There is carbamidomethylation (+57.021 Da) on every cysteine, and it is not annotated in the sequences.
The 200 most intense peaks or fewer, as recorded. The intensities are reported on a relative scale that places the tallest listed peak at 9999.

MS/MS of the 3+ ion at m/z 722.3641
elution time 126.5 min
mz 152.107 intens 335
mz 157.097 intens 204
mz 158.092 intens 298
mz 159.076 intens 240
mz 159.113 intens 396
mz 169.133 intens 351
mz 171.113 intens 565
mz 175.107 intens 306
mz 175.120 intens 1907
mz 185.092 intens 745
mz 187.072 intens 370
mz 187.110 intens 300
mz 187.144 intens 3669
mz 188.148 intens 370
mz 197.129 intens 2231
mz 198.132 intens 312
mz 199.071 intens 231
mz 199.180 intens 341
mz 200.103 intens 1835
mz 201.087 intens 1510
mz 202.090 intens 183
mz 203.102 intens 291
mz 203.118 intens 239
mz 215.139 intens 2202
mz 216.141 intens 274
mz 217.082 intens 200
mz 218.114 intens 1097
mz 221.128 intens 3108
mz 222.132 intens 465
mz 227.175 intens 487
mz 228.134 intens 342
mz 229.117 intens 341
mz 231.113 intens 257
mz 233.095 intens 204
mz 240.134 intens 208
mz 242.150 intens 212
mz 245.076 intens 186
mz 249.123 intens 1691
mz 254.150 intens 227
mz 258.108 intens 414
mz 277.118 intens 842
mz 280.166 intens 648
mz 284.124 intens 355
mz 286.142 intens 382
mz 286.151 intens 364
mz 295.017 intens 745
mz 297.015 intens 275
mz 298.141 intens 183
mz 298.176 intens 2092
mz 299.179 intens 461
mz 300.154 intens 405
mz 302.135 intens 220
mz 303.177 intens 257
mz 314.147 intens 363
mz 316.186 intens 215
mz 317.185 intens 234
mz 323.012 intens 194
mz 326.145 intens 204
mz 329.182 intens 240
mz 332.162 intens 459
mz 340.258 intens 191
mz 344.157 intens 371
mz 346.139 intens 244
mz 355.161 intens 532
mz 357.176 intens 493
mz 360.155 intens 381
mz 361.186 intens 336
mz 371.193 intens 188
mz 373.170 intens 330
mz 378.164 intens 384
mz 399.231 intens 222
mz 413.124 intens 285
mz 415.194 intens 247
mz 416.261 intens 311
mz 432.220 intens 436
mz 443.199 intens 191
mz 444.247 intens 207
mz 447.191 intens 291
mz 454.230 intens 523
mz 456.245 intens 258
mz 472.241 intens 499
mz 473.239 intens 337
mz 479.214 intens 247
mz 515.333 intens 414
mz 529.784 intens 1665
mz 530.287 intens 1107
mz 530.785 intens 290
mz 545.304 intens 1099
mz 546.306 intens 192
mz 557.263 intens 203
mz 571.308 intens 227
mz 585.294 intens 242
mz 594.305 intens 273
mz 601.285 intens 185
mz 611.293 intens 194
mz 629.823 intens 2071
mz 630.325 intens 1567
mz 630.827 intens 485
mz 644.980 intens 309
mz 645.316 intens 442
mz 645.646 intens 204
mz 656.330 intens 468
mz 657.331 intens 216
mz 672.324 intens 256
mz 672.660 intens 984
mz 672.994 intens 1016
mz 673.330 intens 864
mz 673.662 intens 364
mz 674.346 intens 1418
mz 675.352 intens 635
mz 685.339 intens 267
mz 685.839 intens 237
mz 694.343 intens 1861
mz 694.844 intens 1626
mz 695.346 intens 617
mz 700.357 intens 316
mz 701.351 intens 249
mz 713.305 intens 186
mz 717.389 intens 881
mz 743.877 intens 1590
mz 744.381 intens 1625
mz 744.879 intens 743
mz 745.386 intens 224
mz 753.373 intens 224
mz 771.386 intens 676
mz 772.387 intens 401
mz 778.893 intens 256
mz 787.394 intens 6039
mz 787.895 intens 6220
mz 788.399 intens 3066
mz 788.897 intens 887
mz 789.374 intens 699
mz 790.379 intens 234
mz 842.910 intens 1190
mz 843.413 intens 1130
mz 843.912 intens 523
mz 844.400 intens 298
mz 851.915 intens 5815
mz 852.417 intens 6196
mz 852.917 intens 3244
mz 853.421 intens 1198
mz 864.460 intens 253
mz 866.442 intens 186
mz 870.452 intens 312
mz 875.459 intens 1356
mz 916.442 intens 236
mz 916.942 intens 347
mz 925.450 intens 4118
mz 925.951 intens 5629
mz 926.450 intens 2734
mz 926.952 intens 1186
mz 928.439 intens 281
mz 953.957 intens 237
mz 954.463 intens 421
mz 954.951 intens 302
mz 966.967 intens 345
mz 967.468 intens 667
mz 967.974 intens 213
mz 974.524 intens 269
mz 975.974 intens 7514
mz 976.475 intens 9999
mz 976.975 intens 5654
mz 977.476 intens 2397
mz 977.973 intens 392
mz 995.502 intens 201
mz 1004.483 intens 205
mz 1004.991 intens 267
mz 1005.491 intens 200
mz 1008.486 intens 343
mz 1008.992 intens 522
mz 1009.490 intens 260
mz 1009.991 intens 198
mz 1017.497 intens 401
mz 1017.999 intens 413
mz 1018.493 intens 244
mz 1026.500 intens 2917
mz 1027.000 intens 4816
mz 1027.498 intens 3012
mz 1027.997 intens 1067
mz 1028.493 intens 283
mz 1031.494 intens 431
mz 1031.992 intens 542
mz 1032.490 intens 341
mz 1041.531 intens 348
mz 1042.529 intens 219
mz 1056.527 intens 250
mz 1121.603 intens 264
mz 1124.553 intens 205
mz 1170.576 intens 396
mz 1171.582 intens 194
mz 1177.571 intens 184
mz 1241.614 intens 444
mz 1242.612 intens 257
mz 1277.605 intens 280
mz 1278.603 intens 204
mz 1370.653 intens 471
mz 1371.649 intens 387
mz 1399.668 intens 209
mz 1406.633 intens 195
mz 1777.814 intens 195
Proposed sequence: ITTFESVEAELRDELAGER [99%]
Modified residues: none; Chemical formula: C92H149N25O35; Monoisotopic mass: 2164.0648 Da; Precursor error: +2.6 ppm; Bond coverage: 16 of 18; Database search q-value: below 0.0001; Protein's organism: Ruegeria pomeroyi; Stretches of unproven order: L11-R12, G17-E18
Assigned peaks:
175.120,y1
361.186,y3
432.220,y4
545.304,y5
674.346,y6
789.374,y7
529.784,y9(2+)
594.305,y10(2+)
629.823,y11(2+)
694.343,y12(2+)
743.877,y13(2+)
787.394,y14(2+)
851.915,y15(2+)
925.450,y16(2+)
975.974,y17(2+)
1026.500,y18(2+)
215.139,b2
316.186,b3
158.092,y1-17
286.151,y2-18
344.157,y3-17
415.194,y4-17
656.330,y6-18
928.439,y8-17
1041.531,y9-17
1170.576,y10-17
585.294,y10-18(2+)
1241.614,y11-17
1370.653,y12-17
685.339,y12-18(2+)
842.910,y15-18(2+)
916.442,y16-18(2+)
916.942,y16-17(2+)
966.967,y17-18(2+)
967.468,y17-17(2+)
1017.497,y18-18(2+)
197.129,b2-18
298.176,b3-18
187.144,a2
159.076,internal GE-28
159.113,internal SV-28
175.107,internal TT-28
185.092,internal TT-18
187.072,internal GE
187.110,internal SV
199.071,internal ES-18
201.087,internal EA
203.102,internal TT
217.082,internal ES
221.128,internal TF-28
229.117,internal VE
231.113,internal TF-18
242.150,internal LAG
245.076,internal DE
249.123,internal TF
258.108,internal AGE
277.118,internal FE
300.154,internal VEA
360.155,internal TFE-18
371.193,internal ELAG
378.164,internal TFE
479.214,internal TTFE
188.148,a2 isotope
198.132,b2-18 isotope
202.090,internal EA isotope
216.141,b2 isotope
222.132,internal TF-28 isotope
299.179,b3-18 isotope
530.287,y9(2+) isotope
530.785,y9(2+) 2nd isotope
546.306,y5 isotope
630.325,y11(2+) isotope
630.827,y11(2+) 2nd isotope
657.331,y6-18 isotope
675.352,y6 isotope
685.839,y12-18(2+) isotope
694.844,y12(2+) isotope
695.346,y12(2+) 2nd isotope
744.381,y13(2+) isotope
744.879,y13(2+) 2nd isotope
745.386,y13(2+) 3rd isotope
787.895,y14(2+) isotope
788.399,y14(2+) 2nd isotope
788.897,y14(2+) 3rd isotope
790.379,y7 isotope
843.413,y15-18(2+) isotope
843.912,y15-18(2+) 2nd isotope
852.417,y15(2+) isotope
852.917,y15(2+) 2nd isotope
853.421,y15(2+) 3rd isotope
925.951,y16(2+) isotope
926.450,y16(2+) 2nd isotope
926.952,y16(2+) 3rd isotope
967.974,y17-17(2+) isotope
976.475,y17(2+) isotope
976.975,y17(2+) 2nd isotope
977.476,y17(2+) 3rd isotope
1017.999,y18-18(2+) isotope
1018.493,y18-18(2+) 2nd isotope
1027.000,y18(2+) isotope
1027.498,y18(2+) 2nd isotope
1027.997,y18(2+) 3rd isotope
1042.529,y9-17 isotope
1171.582,y10-17 isotope
1242.612,y11-17 isotope
1371.649,y12-17 isotope

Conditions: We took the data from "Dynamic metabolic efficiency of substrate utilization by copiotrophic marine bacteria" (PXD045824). The study's record names Alteromonas macleodii and Ruegeria pomeroyi DSS-3. The sample: strain: DSS-3; material: cells; medium: acetate. The digest was prepared with trypsin. For these measurements the instrument was Orbitrap Fusion.